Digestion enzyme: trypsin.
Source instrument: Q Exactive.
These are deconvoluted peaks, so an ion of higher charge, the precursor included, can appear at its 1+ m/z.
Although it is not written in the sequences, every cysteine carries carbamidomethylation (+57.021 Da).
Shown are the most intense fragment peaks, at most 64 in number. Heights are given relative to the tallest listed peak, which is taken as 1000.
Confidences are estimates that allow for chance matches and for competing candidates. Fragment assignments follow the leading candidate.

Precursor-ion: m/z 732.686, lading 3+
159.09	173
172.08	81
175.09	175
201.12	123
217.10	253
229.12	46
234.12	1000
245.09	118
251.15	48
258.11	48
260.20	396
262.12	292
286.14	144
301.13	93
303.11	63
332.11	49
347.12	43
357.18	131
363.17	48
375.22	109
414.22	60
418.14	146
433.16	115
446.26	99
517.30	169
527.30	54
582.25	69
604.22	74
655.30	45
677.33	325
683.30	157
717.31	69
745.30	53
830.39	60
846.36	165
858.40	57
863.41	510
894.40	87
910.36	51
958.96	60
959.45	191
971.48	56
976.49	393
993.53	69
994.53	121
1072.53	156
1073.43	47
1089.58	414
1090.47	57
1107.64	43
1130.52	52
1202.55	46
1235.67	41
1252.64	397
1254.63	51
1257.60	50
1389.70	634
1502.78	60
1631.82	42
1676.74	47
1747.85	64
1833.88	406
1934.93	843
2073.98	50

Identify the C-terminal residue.
Lysine, i.e. K.

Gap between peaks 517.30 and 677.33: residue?
A difference of 160.03 is observed; it matches cysteine (C) with carbamidomethylation, residue mass 160.03.

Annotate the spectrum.
159.09: immonium W, 201.12: DL-28 internal, 229.12: DL internal, 234.12: a2, 245.09: b2-17, 251.15: IH internal, 258.11: AAD internal, 260.20: y2, 262.12: b2, 301.13: HY internal, 303.11: CAA internal, 332.11: SDE internal, 347.12: WC internal, 363.17: b3, 375.22: y3, 414.22: IHY internal, 418.14: CAAD internal, 433.16: TSDE internal, 446.26: y4, 517.30: y5, 527.30: IHYL internal, 677.33: y6, 863.41: y7, 958.96: y16-18^2, 976.49: y8, 1089.58: y9, 1202.55: b10-18, 1252.64: y10, 1389.70: y11, 1502.78: y12, 1631.82: y13, 1833.88: y15, 1934.93: y16

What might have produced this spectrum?
NFTSDEIHYLLWCAADLK
Match probability: 99%

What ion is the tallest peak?
m/z 234.12 corresponds to a2, i.e. the first 2 residues (NF), charge 1+, minus CO.

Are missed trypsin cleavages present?
None present.

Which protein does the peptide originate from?
ornithine carbamoyltransferase (NEMVEDRAFT_v1g182282, A7RV06), residues 57 to 74.